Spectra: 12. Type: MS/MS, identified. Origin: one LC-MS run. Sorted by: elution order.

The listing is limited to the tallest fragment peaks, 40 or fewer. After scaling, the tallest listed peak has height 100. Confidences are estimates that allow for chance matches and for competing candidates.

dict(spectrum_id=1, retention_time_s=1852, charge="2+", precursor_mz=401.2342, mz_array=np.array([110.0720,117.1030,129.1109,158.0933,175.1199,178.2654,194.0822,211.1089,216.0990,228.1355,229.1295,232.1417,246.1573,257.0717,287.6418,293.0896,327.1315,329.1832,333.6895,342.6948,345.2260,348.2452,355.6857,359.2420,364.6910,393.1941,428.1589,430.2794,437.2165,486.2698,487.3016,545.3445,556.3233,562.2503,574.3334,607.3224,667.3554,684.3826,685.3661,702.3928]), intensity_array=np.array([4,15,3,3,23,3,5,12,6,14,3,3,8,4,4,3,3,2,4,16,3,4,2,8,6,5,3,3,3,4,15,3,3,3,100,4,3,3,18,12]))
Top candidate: VQSGALAR
ID confidence: 99%
Calculated monoisotopic mass: 800.4505 Da
Mass error: +4.2 ppm
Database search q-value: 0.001
Fragment ions:
175.1199  y1
246.1573  y2
359.2420  y3
430.2794  y4
487.3016  y5
574.3334  y6
702.3928  y7
228.1355  b2
158.0933  y1-NH3
229.1295  y2-NH3
556.3233  y6-H2O
684.3826  y7-H2O
685.3661  y7-NH3
342.6948  y7-H2O++
211.1089  b2-NH3
216.0990  int(QS)
329.1832  int(SGAL)

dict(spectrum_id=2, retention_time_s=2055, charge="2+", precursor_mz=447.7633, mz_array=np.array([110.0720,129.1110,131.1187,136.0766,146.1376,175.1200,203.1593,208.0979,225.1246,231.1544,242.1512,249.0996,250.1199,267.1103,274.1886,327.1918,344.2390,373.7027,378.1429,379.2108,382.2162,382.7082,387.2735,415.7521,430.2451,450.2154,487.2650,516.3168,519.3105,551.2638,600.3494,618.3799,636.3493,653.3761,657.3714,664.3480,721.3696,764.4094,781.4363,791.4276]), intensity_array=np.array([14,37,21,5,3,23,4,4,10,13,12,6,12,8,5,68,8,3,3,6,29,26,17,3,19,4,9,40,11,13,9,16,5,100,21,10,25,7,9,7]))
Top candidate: LQHELVR
ID confidence: 99%
Calculated monoisotopic mass: 893.5083 Da
Mass error: +4.2 ppm
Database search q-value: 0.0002
Fragment ions:
175.1200  y1
274.1886  y2
387.2735  y3
516.3168  y4
653.3761  y5
327.1918  y5++
781.4363  y6
242.1512  b2
379.2108  b3
636.3493  y5-NH3
764.4094  y6-NH3
382.2162  y6-H2O++
382.7082  y6-NH3++
225.1246  b2-NH3
249.0996  int(HE-H2O)
267.1103  int(HE)
110.0720  Imm-H

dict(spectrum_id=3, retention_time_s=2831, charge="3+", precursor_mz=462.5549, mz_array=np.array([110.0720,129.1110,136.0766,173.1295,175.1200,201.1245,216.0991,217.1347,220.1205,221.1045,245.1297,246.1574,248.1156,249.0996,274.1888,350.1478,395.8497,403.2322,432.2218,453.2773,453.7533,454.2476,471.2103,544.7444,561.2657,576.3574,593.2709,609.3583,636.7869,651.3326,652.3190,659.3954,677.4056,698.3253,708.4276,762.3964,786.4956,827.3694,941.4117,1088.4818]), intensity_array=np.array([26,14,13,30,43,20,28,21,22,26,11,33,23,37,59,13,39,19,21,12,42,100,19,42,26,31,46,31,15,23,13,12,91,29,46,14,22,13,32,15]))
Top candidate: ISPFNEHEGEAR
ID confidence: 99%
Calculated monoisotopic mass: 1384.6371 Da
Mass error: +4.1 ppm
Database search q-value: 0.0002
Fragment ions:
175.1200  y1
246.1574  y2
432.2218  y4
561.2657  y5
698.3253  y6
827.3694  y7
941.4117  y8
471.2103  y8++
1088.4818  y9
544.7444  y9++
593.2709  y10++
395.8497  y10+++
636.7869  y11++
201.1245  b2
173.1295  a2
110.0720  Imm-H

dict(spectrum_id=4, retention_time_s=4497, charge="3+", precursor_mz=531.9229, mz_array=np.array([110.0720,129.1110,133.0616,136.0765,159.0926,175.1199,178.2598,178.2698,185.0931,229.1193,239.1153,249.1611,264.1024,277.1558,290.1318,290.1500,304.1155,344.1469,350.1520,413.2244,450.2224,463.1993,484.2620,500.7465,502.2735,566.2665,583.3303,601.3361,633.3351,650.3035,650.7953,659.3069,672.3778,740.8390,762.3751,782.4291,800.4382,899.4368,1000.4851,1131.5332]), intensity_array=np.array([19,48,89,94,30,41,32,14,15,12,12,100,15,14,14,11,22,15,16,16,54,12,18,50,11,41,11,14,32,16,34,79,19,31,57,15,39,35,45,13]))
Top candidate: LYWMTHETNATAR
ID confidence: 99%
Calculated monoisotopic mass: 1592.7406 Da
Mass error: +4.0 ppm
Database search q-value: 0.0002
Fragment ions:
175.1199  y1
633.3351  y6
762.3751  y7
899.4368  y8
450.2224  y8++
1000.4851  y9
500.7465  y9++
1131.5332  y10
566.2665  y10++
659.3069  y11++
740.8390  y12++
277.1558  b2
650.3035  y11-H2O++
650.7953  y11-NH3++
249.1611  a2
239.1153  int(TH)
350.1520  int(YW)
110.0720  Imm-H
136.0765  Imm-Y
159.0926  Imm-W

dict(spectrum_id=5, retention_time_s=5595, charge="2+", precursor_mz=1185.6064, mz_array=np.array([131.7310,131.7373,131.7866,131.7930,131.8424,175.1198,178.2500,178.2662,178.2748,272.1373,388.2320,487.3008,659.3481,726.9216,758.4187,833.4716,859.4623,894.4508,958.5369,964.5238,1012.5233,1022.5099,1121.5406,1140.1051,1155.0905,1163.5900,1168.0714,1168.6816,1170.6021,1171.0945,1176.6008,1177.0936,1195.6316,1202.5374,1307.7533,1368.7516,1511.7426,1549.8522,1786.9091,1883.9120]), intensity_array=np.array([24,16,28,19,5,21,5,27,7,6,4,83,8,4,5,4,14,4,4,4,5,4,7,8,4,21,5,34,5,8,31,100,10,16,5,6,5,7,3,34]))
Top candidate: SNQNTC(+57.02)VNQRPLVTVGDVVNR
ID confidence: 99%
Calculated monoisotopic mass: 2369.1870 Da
Mass error: +4.7 ppm
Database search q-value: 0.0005
Fragment ions:
175.1198  y1
388.2320  y3
487.3008  y4
659.3481  y6
758.4187  y7
859.4623  y8
958.5369  y9
1168.6816  y11
726.9216  y13++
833.4716  y15++
1202.5374  b10
1511.7426  b13
1883.9120  b17
272.1373  y2-NH3
1307.7533  y12-NH3
1549.8522  y14-NH3
1012.5233  y18-NH3++
1176.6008  p-H2O++
1177.0936  p-NH3++

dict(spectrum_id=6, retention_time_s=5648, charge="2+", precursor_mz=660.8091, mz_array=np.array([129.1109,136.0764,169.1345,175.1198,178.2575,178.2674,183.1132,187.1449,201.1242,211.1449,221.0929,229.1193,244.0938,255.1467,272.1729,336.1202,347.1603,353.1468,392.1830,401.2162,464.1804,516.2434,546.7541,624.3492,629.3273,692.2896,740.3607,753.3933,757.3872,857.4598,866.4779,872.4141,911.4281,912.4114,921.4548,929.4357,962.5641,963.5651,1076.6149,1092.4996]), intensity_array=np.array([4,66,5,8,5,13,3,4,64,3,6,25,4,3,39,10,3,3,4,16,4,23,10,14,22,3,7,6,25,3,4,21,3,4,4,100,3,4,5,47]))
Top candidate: DLYGDQLDEPR
ID confidence: 99%
Calculated monoisotopic mass: 1319.5994 Da
Mass error: +3.2 ppm
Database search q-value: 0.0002
Fragment ions:
175.1198  y1
272.1729  y2
401.2162  y3
516.2434  y4
629.3273  y5
757.3872  y6
872.4141  y7
929.4357  y8
1092.4996  y9
546.7541  y9++
229.1193  b2
392.1830  b3
692.2896  b6
255.1467  y2-NH3
740.3607  y6-NH3
911.4281  y8-H2O
912.4114  y8-NH3
201.1242  a2
221.0929  int(YG)
244.0938  int(DQ)
336.1202  int(YGD)
464.1804  int(YGDQ)
136.0764  Imm-Y

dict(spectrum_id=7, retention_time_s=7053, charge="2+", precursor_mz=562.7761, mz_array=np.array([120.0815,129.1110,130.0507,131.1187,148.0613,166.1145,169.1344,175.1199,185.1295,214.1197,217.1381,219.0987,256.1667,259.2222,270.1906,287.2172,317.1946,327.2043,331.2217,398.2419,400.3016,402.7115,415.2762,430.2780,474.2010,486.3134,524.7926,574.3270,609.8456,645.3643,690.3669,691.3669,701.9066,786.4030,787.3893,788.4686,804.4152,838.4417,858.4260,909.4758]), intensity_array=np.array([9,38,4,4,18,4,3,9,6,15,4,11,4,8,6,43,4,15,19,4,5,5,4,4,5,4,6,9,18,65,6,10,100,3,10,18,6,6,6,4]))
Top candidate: ESAFEMLAAR
ID confidence: 90%
Calculated monoisotopic mass: 1123.5332 Da
Mass error: +4.0 ppm
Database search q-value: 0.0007
Fragment ions:
175.1199  y1
317.1946  y3
430.2780  y4
690.3669  y6
120.0815  Imm-F

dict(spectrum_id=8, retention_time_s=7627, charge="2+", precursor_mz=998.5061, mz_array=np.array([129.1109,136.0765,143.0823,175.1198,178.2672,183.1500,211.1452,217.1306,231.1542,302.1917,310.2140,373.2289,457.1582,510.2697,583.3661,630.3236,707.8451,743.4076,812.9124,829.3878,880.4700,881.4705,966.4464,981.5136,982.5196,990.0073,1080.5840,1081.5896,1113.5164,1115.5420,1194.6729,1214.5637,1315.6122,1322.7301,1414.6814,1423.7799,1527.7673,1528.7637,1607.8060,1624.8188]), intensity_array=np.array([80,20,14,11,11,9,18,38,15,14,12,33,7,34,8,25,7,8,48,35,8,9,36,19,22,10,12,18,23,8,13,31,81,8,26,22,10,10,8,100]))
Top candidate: EDETVTQLVTHLPTGEAR
ID confidence: 90%
Calculated monoisotopic mass: 1994.9909 Da
Mass error: +3.4 ppm
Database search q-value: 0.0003
Fragment ions:
175.1198  y1
630.3236  y6
743.4076  y7
880.4700  y8
981.5136  y9
1080.5840  y10
457.1582  b4-H2O
982.5196  y9 isotope

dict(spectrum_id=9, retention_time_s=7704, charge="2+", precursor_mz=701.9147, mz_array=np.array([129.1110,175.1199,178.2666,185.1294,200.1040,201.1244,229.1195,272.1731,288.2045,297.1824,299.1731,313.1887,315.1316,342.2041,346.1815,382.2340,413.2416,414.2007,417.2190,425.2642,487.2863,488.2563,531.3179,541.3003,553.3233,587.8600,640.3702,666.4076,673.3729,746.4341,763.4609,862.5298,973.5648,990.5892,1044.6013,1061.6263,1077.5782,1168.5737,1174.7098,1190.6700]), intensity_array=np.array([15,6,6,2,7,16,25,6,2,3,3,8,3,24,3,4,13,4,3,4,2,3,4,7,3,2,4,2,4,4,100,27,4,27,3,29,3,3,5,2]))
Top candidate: DLLAQVPLQHLR
ID confidence: 99%
Calculated monoisotopic mass: 1401.8092 Da
Mass error: +4.0 ppm
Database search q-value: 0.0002
Fragment ions:
175.1199  y1
288.2045  y2
425.2642  y3
553.3233  y4
666.4076  y5
763.4609  y6
382.2340  y6++
862.5298  y7
990.5892  y8
1061.6263  y9
531.3179  y9++
1174.7098  y10
587.8600  y10++
229.1195  b2
342.2041  b3
413.2416  b4
541.3003  b5
640.3702  b6
746.4341  y6-NH3
973.5648  y8-NH3
487.2863  y8-NH3++
1044.6013  y9-NH3
201.1244  a2
185.1294  int(LA)
200.1040  int(AQ)
299.1731  int(AQV)
313.1887  int(LAQ)

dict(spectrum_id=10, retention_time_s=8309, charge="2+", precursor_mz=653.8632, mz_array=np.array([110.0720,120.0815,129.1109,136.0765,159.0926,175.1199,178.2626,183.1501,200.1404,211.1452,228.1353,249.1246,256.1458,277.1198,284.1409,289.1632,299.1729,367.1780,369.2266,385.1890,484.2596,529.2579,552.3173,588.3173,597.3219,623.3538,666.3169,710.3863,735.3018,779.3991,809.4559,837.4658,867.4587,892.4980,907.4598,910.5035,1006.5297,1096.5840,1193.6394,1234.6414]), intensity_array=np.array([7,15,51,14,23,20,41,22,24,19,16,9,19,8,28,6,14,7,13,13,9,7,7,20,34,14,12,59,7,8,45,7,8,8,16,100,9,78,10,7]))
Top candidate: LPWTVSATYLR
ID confidence: 99%
Calculated monoisotopic mass: 1305.7081 Da
Mass error: +2.8 ppm
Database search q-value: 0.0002
Fragment ions:
175.1199  y1
552.3173  y4
623.3538  y5
710.3863  y6
809.4559  y7
910.5035  y8
1096.5840  y9
1193.6394  y10
597.3219  y10++
211.1452  b2
892.4980  y8-H2O
588.3173  y10-H2O++
183.1501  a2
369.2266  a3
256.1458  int(PW-CO)
284.1409  int(PW)
367.1780  int(PWT-H2O)
385.1890  int(PWT)
484.2596  int(PWTV)
136.0765  Imm-Y
159.0926  Imm-W

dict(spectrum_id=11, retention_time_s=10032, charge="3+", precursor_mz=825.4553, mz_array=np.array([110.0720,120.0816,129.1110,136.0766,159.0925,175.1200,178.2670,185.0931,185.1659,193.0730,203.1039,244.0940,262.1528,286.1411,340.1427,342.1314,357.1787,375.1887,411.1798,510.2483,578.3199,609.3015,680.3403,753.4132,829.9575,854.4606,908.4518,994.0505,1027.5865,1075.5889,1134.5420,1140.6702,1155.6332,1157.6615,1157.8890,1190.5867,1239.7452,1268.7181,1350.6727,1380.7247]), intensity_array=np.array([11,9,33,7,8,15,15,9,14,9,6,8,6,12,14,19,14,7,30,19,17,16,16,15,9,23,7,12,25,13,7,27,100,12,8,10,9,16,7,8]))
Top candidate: TTTALSQLGFSVIPSHTNFLLAR
ID confidence: 90%
Calculated monoisotopic mass: 2473.3329 Da
Mass error: +4.5 ppm
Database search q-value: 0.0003
Fragment ions:
175.1200  y1
1155.6332  y10
578.3199  y10++
1268.7181  y11
829.9575  y15++
994.0505  y18++
203.1039  b2
375.1887  b4
185.0931  b2-H2O
286.1411  b3-H2O
357.1787  b4-H2O
110.0720  Imm-H
120.0816  Imm-F

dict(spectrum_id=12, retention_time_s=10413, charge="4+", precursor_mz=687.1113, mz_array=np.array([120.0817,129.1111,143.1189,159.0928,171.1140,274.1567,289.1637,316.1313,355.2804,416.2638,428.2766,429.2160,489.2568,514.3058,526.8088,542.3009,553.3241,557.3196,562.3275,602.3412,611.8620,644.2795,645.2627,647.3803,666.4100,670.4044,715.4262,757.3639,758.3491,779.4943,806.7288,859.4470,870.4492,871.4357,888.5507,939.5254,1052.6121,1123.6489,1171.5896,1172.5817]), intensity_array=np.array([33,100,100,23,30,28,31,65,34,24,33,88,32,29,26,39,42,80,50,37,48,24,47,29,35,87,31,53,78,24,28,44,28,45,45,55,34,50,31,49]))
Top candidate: GLGPALHFAADADDTAVALC(+57.02)ILHLAGR
ID confidence: 90%
Calculated monoisotopic mass: 2744.4068 Da
Mass error: +3.4 ppm
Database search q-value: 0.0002
Fragment ions:
416.2638  y4
553.3241  y5
666.4100  y6
779.4943  y7
939.5254  y8
1052.6121  y9
526.8088  y9++
1123.6489  y10
562.3275  y10++
611.8620  y11++
647.3803  y12++
171.1140  b2
143.1189  a2
120.0817  Imm-F

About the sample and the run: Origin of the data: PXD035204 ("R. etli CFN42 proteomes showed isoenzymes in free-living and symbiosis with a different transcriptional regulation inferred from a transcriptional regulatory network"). The sample is from Rhizobium etli CFN 42. Cells lysed in urea/CHAPS, reduced, alkylated with IAA, ethanol-precipitated, lysines chemically acetylated, trypsin-digested, SDC removed; nano-LC-MS/MS on Orbitrap, MaxQuant label-free identification. Sample conditions: strain: CFN42; material: bacteroids from root nodules; setting: symbiosis with Phaseolus vulgaris; time: 18 days post-inoculation. The proteins were cleaved with trypsin. Acquisition details: instrument LTQ, fragmentation HCD.